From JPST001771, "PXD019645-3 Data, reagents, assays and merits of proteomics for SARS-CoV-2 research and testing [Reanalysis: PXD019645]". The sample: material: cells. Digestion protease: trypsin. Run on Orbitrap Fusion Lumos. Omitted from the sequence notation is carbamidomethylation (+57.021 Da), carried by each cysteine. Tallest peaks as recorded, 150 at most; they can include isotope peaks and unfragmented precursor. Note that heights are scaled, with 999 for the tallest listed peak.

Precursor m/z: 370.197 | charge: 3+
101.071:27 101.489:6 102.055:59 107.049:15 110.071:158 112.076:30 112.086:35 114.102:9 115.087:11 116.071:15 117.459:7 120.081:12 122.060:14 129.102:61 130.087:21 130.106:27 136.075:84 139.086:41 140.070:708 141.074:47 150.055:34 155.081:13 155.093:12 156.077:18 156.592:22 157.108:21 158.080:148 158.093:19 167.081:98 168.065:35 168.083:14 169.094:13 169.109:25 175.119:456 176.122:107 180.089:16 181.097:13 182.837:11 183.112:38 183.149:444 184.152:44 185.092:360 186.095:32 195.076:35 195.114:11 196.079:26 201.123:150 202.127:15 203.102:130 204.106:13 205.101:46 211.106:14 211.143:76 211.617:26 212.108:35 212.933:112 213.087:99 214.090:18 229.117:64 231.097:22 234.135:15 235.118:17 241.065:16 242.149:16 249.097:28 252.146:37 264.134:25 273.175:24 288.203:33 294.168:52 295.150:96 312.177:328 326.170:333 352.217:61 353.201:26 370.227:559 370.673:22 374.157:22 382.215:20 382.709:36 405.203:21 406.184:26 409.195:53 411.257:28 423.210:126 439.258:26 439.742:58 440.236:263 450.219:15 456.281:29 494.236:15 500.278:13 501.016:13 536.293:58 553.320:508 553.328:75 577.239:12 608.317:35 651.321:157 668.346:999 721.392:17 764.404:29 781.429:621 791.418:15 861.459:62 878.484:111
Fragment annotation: 175.12 (y1 +R), 312.18 (y2 +H), 156.59 (y2(2+)), 440.24 (y3 +Q), 553.32 (y4 +L), 668.35 (y5 +D), 781.43 (y6 +L), 878.48 (y7 +P), 439.74 (y7(2+)), 231.10 (b2 +ET), 157.11 (y1-H2O), 158.09 (y1-NH3), 294.17 (y2-H2O), 295.15 (y2-NH3), 423.21 (y3-NH3), 212.11 (y3-NH3(2+)), 536.29 (y4-NH3), 651.32 (y5-NH3), 764.40 (y6-NH3), 382.22 (y6-H2O(2+)), 382.71 (y6-NH3(2+)), 861.46 (y7-NH3), 213.09 (b2-H2O), 102.06 (a1), 203.10 (a2), 183.15 (PL-CO internal), 201.12 (LD-CO internal), 211.14 (PL internal), 229.12 (LD internal), 242.15 (LQ internal), 326.17 (PLD internal), 494.24 (DLQH internal), 101.07 (imm. Q), 110.07 (imm. H), 112.09 (imm. R-NH3), 176.12 (y1 M+1), 184.15 (PL-CO internal M+1), 202.13 (LD-CO internal M+1), 204.11 (a2 M+1), 214.09 (b2-H2O M+1)
Best hit: ETPLDLQHR
Confidence in the match: very strong
Share of listed intensity explained: 63%
Bond coverage: 7 of 8
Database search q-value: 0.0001
Measured neutral mass: 1107.569 Da